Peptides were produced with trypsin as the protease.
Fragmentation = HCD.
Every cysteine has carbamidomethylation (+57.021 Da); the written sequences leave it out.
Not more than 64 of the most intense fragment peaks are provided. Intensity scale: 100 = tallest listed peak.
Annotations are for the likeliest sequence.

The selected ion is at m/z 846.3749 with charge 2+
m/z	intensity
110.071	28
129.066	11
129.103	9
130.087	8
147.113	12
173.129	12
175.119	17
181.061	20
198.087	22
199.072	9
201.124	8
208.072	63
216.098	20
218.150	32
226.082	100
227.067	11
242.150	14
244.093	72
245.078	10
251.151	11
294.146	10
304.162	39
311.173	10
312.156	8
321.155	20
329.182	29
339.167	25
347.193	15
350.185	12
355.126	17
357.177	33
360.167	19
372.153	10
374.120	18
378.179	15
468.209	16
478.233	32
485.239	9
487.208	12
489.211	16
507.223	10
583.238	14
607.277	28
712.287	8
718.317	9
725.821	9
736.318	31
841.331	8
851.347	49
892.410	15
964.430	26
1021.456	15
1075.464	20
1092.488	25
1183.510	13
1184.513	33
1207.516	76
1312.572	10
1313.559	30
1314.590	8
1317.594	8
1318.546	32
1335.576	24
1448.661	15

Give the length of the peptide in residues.
Number of residues: 14.

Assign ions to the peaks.
147.113 [y1 +K], 218.150 [y2 +A], 347.193 [y3 +E], 478.233 [y4 +M], 607.277 [y5 +E], 736.318 [y6 +E], 851.347 [y7 +D], 964.430 [y8 +L], 1092.488 [y9 +Q], 1207.516 [y10 +D], 1335.576 [y11 +Q], 1448.661 [y12 +L], 244.093 [b2 +[Acetyl]-NS], 357.177 [b3 +L], 485.239 [b4 +Q], 129.103 [y1-H2O], 130.087 [y1-NH3], 201.124 [y2-NH3], 1075.464 [y9-NH3], 1318.546 [y11-NH3], 226.082 [b2-H2O], 227.067 [b2-NH3], 339.167 [b3-H2O], 468.209 [b4-NH3], 583.238 [b5-NH3], 129.066 [a1], 216.098 [a2], 329.182 [a3], 242.150 [internal LQ], 245.078 [internal DE], 372.153 [internal QDQ], 374.120 [internal DEE], 487.208 [internal LDEE]

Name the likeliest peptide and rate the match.
1) [Acetyl]-NSLQDQLDEEMEAK 99%

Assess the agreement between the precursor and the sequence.
The theoretical value, m/z 846.3751, yields a relative error of -0.2 ppm.